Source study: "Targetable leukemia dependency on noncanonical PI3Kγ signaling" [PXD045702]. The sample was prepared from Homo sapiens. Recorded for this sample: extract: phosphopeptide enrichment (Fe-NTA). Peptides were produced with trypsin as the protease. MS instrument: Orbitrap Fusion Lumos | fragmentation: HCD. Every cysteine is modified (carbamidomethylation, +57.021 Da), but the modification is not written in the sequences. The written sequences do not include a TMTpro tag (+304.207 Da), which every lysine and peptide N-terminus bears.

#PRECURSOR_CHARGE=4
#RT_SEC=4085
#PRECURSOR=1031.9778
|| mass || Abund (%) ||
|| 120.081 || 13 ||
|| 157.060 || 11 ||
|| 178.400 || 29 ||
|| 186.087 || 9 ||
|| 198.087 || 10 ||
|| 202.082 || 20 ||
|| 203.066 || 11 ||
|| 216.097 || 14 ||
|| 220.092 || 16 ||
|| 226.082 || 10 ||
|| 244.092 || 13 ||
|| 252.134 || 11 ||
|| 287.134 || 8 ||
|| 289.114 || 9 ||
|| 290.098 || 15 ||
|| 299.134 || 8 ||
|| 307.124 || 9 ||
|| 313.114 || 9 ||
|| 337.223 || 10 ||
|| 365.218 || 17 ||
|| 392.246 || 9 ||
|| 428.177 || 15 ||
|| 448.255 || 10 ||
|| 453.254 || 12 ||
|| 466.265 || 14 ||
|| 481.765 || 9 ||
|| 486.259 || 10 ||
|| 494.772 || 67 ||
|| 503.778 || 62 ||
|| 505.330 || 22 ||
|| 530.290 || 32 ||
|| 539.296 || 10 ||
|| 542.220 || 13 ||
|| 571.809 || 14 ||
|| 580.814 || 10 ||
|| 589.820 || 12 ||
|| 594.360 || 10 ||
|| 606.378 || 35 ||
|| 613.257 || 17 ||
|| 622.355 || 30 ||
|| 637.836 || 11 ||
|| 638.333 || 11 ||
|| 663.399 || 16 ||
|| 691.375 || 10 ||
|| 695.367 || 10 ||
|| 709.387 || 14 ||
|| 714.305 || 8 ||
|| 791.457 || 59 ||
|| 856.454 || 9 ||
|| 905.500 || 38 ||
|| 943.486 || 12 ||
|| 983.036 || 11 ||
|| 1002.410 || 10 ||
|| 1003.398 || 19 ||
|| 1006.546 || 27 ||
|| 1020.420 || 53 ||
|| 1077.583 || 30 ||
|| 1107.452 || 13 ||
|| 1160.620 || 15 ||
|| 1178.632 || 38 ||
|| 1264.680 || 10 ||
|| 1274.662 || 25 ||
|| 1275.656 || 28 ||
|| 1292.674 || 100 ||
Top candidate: SLTGQNTATNPPGLTGVSFSSSSSSSSSSSPSNENATSNS - 0.90
Modified residues: only the fixed ones | Chemical formula: C159[13C]7H267N47[15N]2O73 | Theoretical neutral mass: 4123.8862 Da | Bond coverage: 14 of 39 | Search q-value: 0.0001 | Protein: E3 ubiquitin-protein ligase RNF126 (RNF126, Q9BV68) | Protein's organism: Homo sapiens | Order taken from the database: P11-S29, P31-T37, N39-S40
Peak annotations:
120.081: immonium F
186.087: int(GQ)
198.087: int(NT-H2O)
202.082: y2-H2O
203.066: y2-NH3
216.097: int(NT)
220.092: y2
226.082: int(NE-H2O)
244.092: int(NE)
252.134: int(PPG)
287.134: int(TGQ)
289.114: y3-H2O
290.098: y3-NH3
299.134: int(PSN)
307.124: y3
365.218: int(PPGL)
392.246: b1
428.177: int(PSNE)
466.265: int(PPGLT)
505.330: b2
542.220: int(PSNEN)
606.378: b3
613.257: int(PSNENA)
663.399: b4
791.457: b5
905.500: b6
1002.410: y10-H2O
1003.398: y10-NH3
1006.546: b7
1020.420: y10
1077.583: b8
1107.452: y11
1160.620: b9-H2O
1178.632: b9
1264.680: a10
1274.662: b10-H2O
1275.656: b10-NH3
1292.674: b10